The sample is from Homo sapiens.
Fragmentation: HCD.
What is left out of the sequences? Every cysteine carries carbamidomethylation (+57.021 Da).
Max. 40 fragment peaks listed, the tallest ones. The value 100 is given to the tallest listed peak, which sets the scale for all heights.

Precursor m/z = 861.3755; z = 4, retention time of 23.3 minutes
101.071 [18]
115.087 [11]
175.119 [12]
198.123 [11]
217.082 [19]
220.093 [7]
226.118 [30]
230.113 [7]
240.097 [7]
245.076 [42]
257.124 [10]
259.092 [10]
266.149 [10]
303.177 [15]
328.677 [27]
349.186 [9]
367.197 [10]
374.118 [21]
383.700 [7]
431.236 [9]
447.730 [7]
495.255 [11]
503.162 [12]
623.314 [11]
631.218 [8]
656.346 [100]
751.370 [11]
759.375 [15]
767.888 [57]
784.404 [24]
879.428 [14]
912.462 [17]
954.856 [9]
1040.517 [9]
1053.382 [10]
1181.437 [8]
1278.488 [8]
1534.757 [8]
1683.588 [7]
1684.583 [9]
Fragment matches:
- y1 +R, 175.119
- y2 +Q, 303.177
- y3 +Q, 431.236
- y5 +PQ, 656.346
- y5++, 328.677
- y6 +Q, 784.404
- y7 +Q, 912.462
- y8 +Q, 1040.517
- y13, 1534.757
- y13++, 767.888
- b2 +DE, 245.076
- b3 +E, 374.118
- b4 +E, 503.162
- b6 +GA, 631.218
- b16, 1683.588
- b18++ +PQ, 954.856
- y13-NH3++, 759.375
- a2, 217.082
- QP-CO internal, 198.123
- QP internal, 226.118
- TQ internal, 230.113
- QQ internal, 257.124
- EE internal, 259.092
- PPA internal, 266.149
- PPAT internal, 367.197
- PPATQ internal, 495.255
- PPATQQ internal, 623.314
- imm. Q, 101.071
- b16 M+1, 1684.583
Plausible peptides: {"DEEEGAGDEN[Deamidated]GHGEQQPQPPATQQQQPQQQR": 0.70, "DEEEGAGDENGHGEQQ[Deamidated]PQPPATQQQQPQQQR": 0.10, "DEEEGAGDENGHGEQ[Deamidated]QPQPPATQQQQPQQQR": 0.10}
Same sequence; the site is what is uncertain.
Measured neutral mass: 3441.473 Da